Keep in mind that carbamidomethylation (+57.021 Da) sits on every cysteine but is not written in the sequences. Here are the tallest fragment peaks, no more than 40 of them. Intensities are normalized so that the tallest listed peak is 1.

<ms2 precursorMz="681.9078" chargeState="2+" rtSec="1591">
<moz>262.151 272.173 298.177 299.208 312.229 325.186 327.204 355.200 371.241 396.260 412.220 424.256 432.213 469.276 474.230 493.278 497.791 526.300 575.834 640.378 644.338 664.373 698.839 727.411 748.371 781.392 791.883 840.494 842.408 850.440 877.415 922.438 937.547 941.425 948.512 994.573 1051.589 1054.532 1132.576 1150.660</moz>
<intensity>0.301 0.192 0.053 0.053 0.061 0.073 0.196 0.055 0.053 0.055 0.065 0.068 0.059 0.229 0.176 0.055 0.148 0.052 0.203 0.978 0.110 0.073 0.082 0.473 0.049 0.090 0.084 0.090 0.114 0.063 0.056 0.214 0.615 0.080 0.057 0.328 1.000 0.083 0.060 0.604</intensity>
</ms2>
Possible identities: {"LVVGGPLSPATVPR": "99%"}
Mods: none | Chemical formula: C62H107N17O17 | Calculated monoisotopic mass: 1361.8031 Da | Intensity explained: 70% | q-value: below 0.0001 | Protein: GNAT family N-acetyltransferase (MXAN_0316, Q1DFH7) | Residues: 105-118 | Protein's organism: Myxococcus xanthus | Stretches of unproven order: L1-V2, P9-T11, P13-R14
Peak labels: 272.173 y2, 298.177 internal PLS, 312.229 b3, 325.186 internal GGPL, 355.200 y7-H2O++, 371.241 y3, 469.276 y9++, 497.791 y10++, 526.300 y11++, 575.834 y12++, 640.378 y6, 727.411 y7, 840.494 y8, 937.547 y9, 994.573 y10, 1051.589 y11, 1150.660 y12
Probably co-isolated: SLCTSVNEVICHGIPDSR (3+, m/z 681.99): 262.151 y2, 474.230 y4, 644.338 y6, 781.392 y7, 941.425 y8

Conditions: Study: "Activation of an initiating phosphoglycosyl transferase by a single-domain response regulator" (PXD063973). Organism: Myxococcus xanthus DK 1622. The study asks how the phosphorylated single-domain response regulator EpsW activates exopolysaccharide biosynthesis in Myxococcus xanthus. It compares whole-cell proteomes of an epsW deletion mutant and wild type, and uses MiniTurbo proximity labelling (mTurbo-EpsW versus an sfGFP-mTurbo control) in wild type, difE and difD difG mutant backgrounds to find EpsW interaction partners. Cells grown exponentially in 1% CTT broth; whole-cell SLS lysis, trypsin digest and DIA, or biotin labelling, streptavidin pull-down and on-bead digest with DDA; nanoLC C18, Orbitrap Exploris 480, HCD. Conditions of this sample: strain: DK1622 background; material: cells. Protease: trypsin. Data were collected with HCD fragmentation on Orbitrap Exploris 480.